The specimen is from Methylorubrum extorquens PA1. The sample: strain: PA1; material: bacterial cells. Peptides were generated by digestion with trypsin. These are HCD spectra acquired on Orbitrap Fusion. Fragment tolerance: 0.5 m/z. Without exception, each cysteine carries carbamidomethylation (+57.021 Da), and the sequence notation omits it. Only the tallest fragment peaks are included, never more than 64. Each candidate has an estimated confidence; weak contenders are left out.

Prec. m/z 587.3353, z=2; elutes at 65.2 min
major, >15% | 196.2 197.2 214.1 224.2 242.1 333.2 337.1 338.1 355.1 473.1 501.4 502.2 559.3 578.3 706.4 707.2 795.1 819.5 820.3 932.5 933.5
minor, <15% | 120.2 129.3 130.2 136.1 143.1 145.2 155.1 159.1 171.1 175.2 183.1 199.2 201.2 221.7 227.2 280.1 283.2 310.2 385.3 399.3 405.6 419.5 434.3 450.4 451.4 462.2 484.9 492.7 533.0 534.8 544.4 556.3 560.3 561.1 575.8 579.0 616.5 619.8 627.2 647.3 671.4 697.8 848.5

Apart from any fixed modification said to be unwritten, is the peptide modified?
No, none to report.

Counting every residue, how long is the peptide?
Its length is 10 residues.

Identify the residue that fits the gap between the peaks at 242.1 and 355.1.
A residue mass of 113.1, that of leucine or isoleucine (L/I), matches the observed gap of 113.0.

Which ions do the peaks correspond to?
y(1) +R = 175.2, y(3) +GT = 333.2, y(4) +E = 462.2, y(5) +P = 559.3, y(5)++ = 280.1, y(6) +F = 706.4, y(7) +I = 819.5, y(8) +I = 932.5, b(2) +QL = 242.1, b(3) +I = 355.1, b(2)-H2O = 224.2, b(4)-H2O = 450.4, a(2) = 214.1, p-H2O++ = 578.3, F immonium = 120.2, y(5) isotope = 560.3, y(6) isotope = 707.2, y(8) isotope = 933.5

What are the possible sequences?
QLIIFPEGTR
ID confidence: 0.99
Next best: none in contention

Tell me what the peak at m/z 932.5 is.
m/z 932.5 represents y(8), namely the last 8 residues (IIFPEGTR), charge 1+.